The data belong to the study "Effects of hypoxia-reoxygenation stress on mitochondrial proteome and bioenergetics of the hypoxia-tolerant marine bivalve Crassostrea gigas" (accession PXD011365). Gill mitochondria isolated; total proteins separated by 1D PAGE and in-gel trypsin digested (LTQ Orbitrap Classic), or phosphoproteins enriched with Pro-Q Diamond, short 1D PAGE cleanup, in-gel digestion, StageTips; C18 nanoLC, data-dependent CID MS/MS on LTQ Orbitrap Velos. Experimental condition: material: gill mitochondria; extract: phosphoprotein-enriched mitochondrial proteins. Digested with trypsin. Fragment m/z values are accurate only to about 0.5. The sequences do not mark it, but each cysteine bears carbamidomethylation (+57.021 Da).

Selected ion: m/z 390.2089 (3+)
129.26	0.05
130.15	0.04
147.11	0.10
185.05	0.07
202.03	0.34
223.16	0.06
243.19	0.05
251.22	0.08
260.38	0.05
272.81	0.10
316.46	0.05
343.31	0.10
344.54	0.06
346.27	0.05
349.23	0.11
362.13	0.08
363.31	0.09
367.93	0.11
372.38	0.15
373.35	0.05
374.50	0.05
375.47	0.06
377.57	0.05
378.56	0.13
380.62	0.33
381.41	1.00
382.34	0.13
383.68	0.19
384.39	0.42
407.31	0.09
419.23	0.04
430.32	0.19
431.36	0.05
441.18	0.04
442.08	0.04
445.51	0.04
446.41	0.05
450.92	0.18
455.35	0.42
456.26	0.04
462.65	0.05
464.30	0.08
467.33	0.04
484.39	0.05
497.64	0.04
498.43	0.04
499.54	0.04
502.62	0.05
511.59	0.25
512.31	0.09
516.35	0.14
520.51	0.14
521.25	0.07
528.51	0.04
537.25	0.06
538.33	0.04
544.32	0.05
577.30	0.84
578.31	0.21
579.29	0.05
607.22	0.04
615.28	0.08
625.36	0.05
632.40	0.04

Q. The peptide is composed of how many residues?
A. Residue count: 10.

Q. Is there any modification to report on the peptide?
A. No modifications to list.

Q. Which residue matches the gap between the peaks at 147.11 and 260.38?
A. Delta = 113.27; match: leucine or isoleucine (L/I) (residue mass 113.08).

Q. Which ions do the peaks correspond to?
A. [(147.11, "y1 +K"), (260.38, "y2 +I"), (407.31, "y3 +F"), (544.32, "y4 +H"), (272.81, "y4^2"), (516.35, "y9^2"), (251.22, "b2 +HI"), (625.36, "b6"), (455.35, "b8^2 +HF"), (450.92, "y8-18^2"), (223.16, "a2"), (384.39, "precursor-18^3")]

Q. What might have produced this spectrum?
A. HIETGSHFIK
Match probability: 0.99